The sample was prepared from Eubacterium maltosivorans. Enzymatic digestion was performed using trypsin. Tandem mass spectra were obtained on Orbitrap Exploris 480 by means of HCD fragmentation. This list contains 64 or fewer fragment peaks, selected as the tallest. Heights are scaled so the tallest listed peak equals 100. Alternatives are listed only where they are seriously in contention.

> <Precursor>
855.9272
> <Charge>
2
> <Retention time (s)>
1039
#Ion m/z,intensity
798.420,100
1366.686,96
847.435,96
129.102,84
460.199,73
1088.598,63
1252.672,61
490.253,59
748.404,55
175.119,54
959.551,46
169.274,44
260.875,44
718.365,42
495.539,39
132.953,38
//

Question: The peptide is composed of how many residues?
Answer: Its length is 14 residues.

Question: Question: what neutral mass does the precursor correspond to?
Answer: Computed: 1709.840 Da. Method: (m/z − 1.00728) × 2.

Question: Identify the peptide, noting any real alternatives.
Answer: DTKDYEKLEVVTDR (confidence 99%)

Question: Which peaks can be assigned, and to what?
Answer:
  798.420 y13++
  1366.686 y11+
  460.199 b4+
  1088.598 y9+
  490.253 y4+
  175.119 y1+
  959.551 y8+
  718.365 y6+

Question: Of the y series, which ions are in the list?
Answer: y1, y4, y6, y8, y9, y11 and y13.